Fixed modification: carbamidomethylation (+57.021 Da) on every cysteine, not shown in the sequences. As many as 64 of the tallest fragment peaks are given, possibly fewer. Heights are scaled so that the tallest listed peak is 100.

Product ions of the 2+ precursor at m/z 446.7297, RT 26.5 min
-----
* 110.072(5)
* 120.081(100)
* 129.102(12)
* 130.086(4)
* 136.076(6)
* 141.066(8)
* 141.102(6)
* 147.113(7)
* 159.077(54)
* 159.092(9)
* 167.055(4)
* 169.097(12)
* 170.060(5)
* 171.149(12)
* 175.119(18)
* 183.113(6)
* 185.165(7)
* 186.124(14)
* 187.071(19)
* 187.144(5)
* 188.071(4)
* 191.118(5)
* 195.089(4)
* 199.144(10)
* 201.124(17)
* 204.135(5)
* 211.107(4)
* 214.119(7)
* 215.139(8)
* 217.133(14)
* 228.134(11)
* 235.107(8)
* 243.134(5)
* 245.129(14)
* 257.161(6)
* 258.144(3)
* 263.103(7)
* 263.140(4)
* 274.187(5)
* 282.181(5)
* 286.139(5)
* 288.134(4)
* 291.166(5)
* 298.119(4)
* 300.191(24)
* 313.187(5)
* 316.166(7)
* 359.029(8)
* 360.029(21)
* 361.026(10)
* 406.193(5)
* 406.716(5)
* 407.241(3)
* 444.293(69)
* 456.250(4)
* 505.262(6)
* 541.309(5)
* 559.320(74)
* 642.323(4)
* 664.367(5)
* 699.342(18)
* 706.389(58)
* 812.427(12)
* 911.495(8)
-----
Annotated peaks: y1 175.119, y2 274.187, y4 444.293, y5 559.320, y6 706.389, b2 187.071, y2-NH3 257.161, y5-H2O 541.309, a2 159.077, int. FD-CO 235.107, int. FD 263.103, int. DGL 286.139, imm F 120.081
Top hit: DAFDGLVR (0.99)
Elemental formula: C39H61N11O13
Precursor mass error: -0.2 ppm
Bonds covered: 5 of 7
From protein: Hsp90 co-chaperone HCH1 (HCH1, P53834)
Residues: 118-125
Protein's organism: Saccharomyces cerevisiae
Neutral mass: 891.445 Da
Peptide ends: one end was not made by the enzyme
Order not shown by the fragments: D1-A2, G5-L6

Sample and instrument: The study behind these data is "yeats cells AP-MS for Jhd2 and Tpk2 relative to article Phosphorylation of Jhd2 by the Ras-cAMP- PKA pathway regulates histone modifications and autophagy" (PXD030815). The sample was taken from Saccharomyces cerevisiae. Sample conditions: material: affinity-purified protein complexes from cell lysate; medium: YPD rich medium; time: grown to OD600 1.0; extract: anti-FLAG or IgG bead affinity purification, on-bead trypsin digest. Digestion protease: trypsin. Instrument and fragmentation method: Q Exactive HF, HCD.